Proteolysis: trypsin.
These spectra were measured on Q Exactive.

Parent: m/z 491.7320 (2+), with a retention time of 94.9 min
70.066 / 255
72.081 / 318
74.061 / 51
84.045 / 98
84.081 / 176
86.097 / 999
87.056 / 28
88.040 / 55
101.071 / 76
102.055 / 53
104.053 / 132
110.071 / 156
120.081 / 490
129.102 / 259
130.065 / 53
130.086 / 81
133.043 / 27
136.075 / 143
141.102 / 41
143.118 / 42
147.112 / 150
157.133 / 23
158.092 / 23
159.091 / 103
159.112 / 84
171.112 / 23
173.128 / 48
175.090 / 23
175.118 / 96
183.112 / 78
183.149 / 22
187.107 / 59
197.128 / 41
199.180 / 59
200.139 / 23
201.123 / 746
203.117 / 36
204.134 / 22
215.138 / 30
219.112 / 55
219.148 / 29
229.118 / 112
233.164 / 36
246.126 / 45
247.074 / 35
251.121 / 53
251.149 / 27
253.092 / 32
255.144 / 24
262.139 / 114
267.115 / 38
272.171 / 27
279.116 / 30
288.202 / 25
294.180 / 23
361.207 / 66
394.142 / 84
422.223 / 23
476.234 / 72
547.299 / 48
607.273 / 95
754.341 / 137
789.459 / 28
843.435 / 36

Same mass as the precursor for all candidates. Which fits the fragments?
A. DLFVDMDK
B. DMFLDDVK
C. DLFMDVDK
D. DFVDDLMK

Option C: DLFMDVDK. The number of matched b and y ions is 5 for A, 5 for B, 7 for C and 1 for D.

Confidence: 99%
Assigned peaks: 72.081 (imm(V)) | 84.081 (imm(K-NH3)) | 86.097 (imm(L/I)) | 88.040 (a1) | 104.053 (imm(M)) | 120.081 (imm(F)) | 129.102 (y1-H2O) | 130.086 (y1-NH3) | 147.112 (y1) | 201.123 (a2) | 229.118 (b2) | 247.074 (MD internal) | 251.121 (FM-CO internal) | 262.139 (y2) | 279.116 (FM internal) | 361.207 (y3) | 394.142 (FMD internal) | 476.234 (y4) | 607.273 (y5) | 754.341 (y6)